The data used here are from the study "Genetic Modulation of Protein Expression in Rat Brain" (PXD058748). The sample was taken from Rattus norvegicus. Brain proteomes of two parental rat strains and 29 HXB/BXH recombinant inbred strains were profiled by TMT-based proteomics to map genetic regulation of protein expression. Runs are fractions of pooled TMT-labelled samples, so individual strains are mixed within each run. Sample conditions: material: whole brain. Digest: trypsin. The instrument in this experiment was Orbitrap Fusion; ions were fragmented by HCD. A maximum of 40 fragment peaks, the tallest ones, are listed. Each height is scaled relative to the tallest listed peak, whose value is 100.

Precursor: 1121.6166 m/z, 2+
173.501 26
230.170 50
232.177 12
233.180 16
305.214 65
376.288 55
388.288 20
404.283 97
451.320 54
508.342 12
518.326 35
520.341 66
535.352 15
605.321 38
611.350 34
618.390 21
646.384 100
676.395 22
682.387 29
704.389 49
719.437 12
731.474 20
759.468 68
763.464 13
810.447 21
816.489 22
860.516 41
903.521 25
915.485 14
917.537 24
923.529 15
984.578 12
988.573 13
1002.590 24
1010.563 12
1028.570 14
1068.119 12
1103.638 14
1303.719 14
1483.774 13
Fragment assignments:
m/z 646.384: b3
m/z 404.283: b1
m/z 759.468: b4
m/z 305.214: intact tag
m/z 376.288: a1
m/z 451.320: y1
m/z 518.326: b2
m/z 611.350: y2
m/z 682.387: y3
m/z 903.521: b6
m/z 1002.590: b7
m/z 816.489: b5
m/z 618.390: a3
m/z 810.447: y4
m/z 731.474: a4
m/z 923.529: y5
m/z 1103.638: b8
m/z 1483.774: y11
m/z 984.578: b7-H2O
m/z 1010.563: y6
Peptide matches:
1) [+304.2071]-VNQIGSVTESLQAC[+57.0215]K[+304.2071]: 70%
2) [+304.2071]-VNQIGSVTESIQAC[+57.0215]K[+304.2071]: 30%
I/L variants: identical fragment masses.
Measured neutral mass: 2241.219 Da